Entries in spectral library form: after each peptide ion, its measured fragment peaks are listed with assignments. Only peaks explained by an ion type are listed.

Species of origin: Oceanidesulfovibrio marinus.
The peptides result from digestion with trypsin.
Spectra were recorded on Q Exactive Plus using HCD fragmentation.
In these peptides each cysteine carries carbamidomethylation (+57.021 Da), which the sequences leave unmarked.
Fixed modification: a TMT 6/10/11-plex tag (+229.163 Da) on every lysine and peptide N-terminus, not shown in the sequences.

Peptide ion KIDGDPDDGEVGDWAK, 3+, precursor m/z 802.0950
159.091 2 imm W
230.170 17 intact tag
308.686 2 y3-NH3++
350.759 2 b2++
376.275 14 y1
408.272 40 b3++
443.751 1 y6-H2O++
447.312 24 y2
485.292 1 b5-H2O++
494.297 100 b5++
542.823 2 b6++
587.428 2 b1
600.336 15 b7++
613.248 1 int. PDDGEV
633.391 24 y3
648.840 2 b8-H2O++
657.850 32 b8++
686.359 4 b9++
748.421 6 y4
750.882 32 b10++
796.087 5 parent-H2O+++
800.416 13 b11++
805.440 26 y5
815.537 3 b3
828.926 4 b12++
886.441 13 b13++
904.508 7 y6
979.481 2 b14++
987.586 10 b5
1090.572 9 y8
1205.598 4 y9
1314.682 3 b8
1417.678 13 y11
1500.751 2 b10
1589.714 2 y13
Probability correct: 99%